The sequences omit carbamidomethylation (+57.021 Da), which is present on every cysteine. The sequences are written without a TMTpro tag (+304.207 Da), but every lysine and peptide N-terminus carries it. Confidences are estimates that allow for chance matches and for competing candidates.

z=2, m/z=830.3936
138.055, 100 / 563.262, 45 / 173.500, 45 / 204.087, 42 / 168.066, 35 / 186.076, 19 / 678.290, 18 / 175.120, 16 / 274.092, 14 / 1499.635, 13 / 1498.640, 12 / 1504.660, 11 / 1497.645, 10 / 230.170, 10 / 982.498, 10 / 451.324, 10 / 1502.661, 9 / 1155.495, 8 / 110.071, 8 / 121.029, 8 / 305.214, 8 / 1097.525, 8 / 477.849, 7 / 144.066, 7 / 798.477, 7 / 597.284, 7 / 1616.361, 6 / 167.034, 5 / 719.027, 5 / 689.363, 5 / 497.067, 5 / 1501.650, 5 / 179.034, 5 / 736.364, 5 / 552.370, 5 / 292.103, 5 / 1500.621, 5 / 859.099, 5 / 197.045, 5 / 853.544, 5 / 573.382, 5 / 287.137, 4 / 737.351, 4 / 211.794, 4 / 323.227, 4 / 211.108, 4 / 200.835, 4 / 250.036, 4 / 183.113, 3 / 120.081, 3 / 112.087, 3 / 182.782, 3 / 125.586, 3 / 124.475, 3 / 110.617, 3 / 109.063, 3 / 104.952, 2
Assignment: AEACFVN[Deamidated]CVER (high)
Mods: deamidation on N7 | Theoretical neutral mass: 1658.7717 Da | Protein match: Mitochondrial import inner membrane translocase subunit Tim8 A (Timm8a1, Q9WVA2) | Protein positions: 59-69 | Residues whose order the peaks leave open: A1-E2, A3-C4, F5-V6, C8-E10
Peak annotations: y4 563.262, y5 678.290, y1 175.120, b6 982.498, y9 1155.495, tag ion 305.214, b7 1097.525, b4 736.364, y2-NH3 287.137, F immonium 120.081, R-NH3 immonium 112.087

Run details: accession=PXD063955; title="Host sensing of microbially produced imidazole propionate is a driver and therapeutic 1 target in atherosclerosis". The sample was prepared from Mus musculus. Proteolysis was carried out with trypsin. Instrument: Orbitrap Fusion, HCD.